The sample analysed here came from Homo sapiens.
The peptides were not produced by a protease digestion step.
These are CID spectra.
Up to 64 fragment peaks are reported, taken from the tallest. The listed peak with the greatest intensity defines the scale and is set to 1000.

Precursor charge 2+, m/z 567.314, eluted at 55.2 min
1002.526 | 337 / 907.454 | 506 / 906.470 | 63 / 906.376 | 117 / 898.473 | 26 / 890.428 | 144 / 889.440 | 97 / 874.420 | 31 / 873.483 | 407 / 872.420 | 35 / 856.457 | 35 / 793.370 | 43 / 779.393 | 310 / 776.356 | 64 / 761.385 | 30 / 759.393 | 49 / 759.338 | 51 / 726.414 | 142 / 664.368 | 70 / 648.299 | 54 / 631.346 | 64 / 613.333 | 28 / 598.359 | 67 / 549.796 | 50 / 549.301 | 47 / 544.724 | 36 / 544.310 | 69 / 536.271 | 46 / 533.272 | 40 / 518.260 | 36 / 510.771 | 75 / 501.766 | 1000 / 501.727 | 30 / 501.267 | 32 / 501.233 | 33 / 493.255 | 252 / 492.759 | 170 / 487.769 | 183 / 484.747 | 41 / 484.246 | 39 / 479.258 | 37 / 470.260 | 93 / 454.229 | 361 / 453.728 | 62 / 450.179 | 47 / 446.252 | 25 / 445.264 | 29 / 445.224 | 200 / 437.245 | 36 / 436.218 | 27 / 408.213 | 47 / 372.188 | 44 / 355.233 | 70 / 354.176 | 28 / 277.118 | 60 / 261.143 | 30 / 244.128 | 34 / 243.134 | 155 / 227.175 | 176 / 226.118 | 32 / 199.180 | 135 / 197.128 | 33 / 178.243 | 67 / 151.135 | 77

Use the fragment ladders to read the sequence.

The 2+ precursor ion, m/z 567.314, has neutral mass 1132.613 Da.

y series, read from the C-terminus, beginning at water plus a proton (19.018):
y2 261.143: +242.125 = a gap that may be E + L/I, or K + N (this step gives no order)
y3 408.213: +147.070 = F
y4 536.271: +128.058 = Q
y5 664.368: +128.097 = K
y6 779.393: +115.025 = D
y7 907.454: +128.061 = Q
Last y ion to MH+: 226.17 = perhaps L/I + L/I

b series, read from the N-terminus, starting from a proton (1.007):
b2 227.175: +226.168 = perhaps L/I + L/I
b3 355.233: +128.058 = Q
b4 470.260: +115.027 = D
b5 598.359: +128.099 = K
b6 726.414: +128.055 = Q
b7 873.483: +147.069 = F
b8 1002.526: +129.043 = E
From the last b ion up to MH+ less water: 113.08 = L/I

Reading, N- to C-terminus: [226.168 Da]QDKQFEL (unresolved stretches are given as masses). Leu and Ile weigh the same, so both are written L.

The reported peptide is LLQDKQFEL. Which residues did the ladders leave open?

- LL: calculated 226.168, observed 226.168
Whole peptide: calculated 1132.613 Da, measured 1132.613.

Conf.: secure, 99%
Assigned peaks:
* 199.180 = a2
* 227.175 = b2
* 243.134 = y2-18
* 244.128 = internal DK
* 261.143 = y2
* 277.118 = internal FE
* 355.233 = b3
* 372.188 = internal QDK
* 408.213 = y3
* 437.245 = b7(2+)
* 445.224 = y7-18(2+)
* 454.229 = y7(2+)
* 470.260 = b4
* 492.759 = b8-18(2+)
* 493.255 = b8-17(2+)
* 501.766 = b8(2+)
* 510.771 = y8(2+)
* 518.260 = y4-18
* 533.272 = internal KQFE
* 536.271 = y4
* 598.359 = b5
* 664.368 = y5
* 726.414 = b6
* 761.385 = y6-18
* 779.393 = y6
* 856.457 = b7-17
* 873.483 = b7
* 889.440 = y7-18
* 890.428 = y7-17
* 907.454 = y7
* 1002.526 = b8